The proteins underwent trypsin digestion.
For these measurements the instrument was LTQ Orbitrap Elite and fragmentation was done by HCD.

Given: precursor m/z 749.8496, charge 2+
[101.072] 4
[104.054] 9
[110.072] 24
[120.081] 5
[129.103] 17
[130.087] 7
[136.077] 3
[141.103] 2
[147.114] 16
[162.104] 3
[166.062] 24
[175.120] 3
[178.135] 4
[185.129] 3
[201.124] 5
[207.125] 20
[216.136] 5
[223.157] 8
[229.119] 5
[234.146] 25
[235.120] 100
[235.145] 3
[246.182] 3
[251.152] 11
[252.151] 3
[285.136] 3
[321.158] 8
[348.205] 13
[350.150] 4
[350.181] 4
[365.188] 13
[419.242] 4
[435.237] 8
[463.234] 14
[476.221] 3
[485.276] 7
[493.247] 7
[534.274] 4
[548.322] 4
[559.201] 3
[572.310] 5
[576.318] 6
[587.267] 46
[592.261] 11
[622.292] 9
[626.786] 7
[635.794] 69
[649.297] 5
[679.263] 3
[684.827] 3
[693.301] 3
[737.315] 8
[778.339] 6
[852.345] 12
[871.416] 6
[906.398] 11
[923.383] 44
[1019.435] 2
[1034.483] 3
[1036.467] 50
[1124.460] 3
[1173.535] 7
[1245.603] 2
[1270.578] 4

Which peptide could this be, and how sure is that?
* IDPHLADDEQMSK	0.99

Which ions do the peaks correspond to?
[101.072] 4 imm Q
[104.054] 9 imm M
[110.072] 24 imm H
[120.081] 5 ?
[129.103] 17 y1-H2O
[130.087] 7 y1-NH3
[136.077] 3 ?
[141.103] 2 ?
[147.114] 16 y1
[162.104] 3 ?
[166.062] 24 ?
[175.120] 3 ?
[178.135] 4 ?
[185.129] 3 int(LA)
[201.124] 5 a2
[207.125] 20 int(PH-CO)
[216.136] 5 y2-H2O
[223.157] 8 int(HL-CO)
[229.119] 5 b2
[234.146] 25 y2
[235.120] 100 int(PH)
[235.145] 3 ?
[246.182] 3 ?
[251.152] 11 int(HL)
[252.151] 3 ?
[285.136] 3 ?
[321.158] 8 ?
[348.205] 13 int(PHL)
[350.150] 4 int(DPH)
[350.181] 4 ?
[365.188] 13 y3
[419.242] 4 int(PHLA)
[435.237] 8 a4
[463.234] 14 b4
[476.221] 3 y4-NH3
[485.276] 7 ?
[493.247] 7 y4
[534.274] 4 int(PHLAD)
[548.322] 4 a5
[559.201] 3 ?
[572.310] 5 ?
[576.318] 6 b5
[587.267] 46 y10(2+)
[592.261] 11 ?
[622.292] 9 y5
[626.786] 7 y11-H2O(2+)
[635.794] 69 y11(2+)
[649.297] 5 int(PHLADD)
[679.263] 3 ?
[684.827] 3 ?
[693.301] 3 y12(2+)
[737.315] 8 y6
[778.339] 6 ?
[852.345] 12 y7
[871.416] 6 ?
[906.398] 11 ?
[923.383] 44 y8
[1019.435] 2 y9-NH3
[1034.483] 3 ?
[1036.467] 50 y9
[1124.460] 3 ?
[1173.535] 7 y10
[1245.603] 2 ?
[1270.578] 4 y11

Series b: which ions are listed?
b2, b4 and b5.